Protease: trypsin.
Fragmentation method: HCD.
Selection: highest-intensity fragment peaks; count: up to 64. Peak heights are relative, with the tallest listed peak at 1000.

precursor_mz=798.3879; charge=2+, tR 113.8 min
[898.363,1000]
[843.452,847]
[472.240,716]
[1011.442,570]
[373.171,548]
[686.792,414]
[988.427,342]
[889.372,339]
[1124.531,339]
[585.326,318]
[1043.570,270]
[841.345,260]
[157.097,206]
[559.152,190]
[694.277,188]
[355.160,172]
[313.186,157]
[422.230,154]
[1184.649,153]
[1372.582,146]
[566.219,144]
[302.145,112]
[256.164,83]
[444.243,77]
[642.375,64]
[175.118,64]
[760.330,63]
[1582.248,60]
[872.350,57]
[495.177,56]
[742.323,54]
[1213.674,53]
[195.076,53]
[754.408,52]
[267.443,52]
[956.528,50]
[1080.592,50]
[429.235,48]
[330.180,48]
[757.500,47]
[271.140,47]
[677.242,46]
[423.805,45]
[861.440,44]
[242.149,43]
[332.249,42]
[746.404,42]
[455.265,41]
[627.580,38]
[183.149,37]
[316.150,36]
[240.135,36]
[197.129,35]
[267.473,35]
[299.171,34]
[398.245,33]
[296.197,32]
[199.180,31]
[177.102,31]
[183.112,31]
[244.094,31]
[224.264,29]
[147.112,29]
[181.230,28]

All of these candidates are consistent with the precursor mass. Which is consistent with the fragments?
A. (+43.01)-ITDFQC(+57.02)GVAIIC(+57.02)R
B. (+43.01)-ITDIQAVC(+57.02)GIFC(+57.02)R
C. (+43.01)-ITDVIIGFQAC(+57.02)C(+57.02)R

Final answer: C, (+43.01)-ITDVIIGFQAC(+57.02)C(+57.02)R. b and y ions matched in the spectrum: 3 for A, 3 for B and 12 for C.

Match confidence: 0.99
Identified fragments: 157.097 (b1); 175.118 (y1); 240.135 (b2-18); 316.150 (internal TDV); 355.160 (b3-18); 373.171 (b3); 429.235 (internal TDVI); 444.243 (a4); 472.240 (b4); 495.177 (y3); 566.219 (y4); 585.326 (b5); 677.242 (y5-17); 694.277 (y5); 841.345 (y6); 898.363 (y7); 1011.442 (y8); 1124.531 (y9)